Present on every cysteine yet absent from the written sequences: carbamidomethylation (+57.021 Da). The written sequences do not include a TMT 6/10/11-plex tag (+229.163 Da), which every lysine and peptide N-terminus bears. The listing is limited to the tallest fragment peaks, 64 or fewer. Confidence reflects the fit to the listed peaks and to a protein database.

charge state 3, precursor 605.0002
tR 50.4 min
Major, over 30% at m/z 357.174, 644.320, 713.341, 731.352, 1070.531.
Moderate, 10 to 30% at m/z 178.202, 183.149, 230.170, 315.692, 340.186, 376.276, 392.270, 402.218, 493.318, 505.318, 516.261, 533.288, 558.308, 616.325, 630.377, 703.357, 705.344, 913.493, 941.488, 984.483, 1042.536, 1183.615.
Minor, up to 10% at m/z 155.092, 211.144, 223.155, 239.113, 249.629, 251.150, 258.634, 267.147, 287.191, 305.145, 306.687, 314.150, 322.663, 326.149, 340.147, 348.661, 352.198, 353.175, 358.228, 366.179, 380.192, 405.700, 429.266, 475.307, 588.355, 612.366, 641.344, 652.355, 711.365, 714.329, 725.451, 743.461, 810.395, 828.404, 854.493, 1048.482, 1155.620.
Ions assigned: no assignments
Sequence: unidentified

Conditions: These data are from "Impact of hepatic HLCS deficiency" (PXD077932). organism=Mus musculus. Experimental condition: run type: fraction series; material: liver; genotype: Hlcs floxed; time: 24 h fasted; tmt mix: eGFP-injected control and iCre-injected Hlcs liver knockout; fraction: 24. Protease used: trypsin. The instrument in this experiment was Orbitrap Fusion Lumos; ions were fragmented by HCD.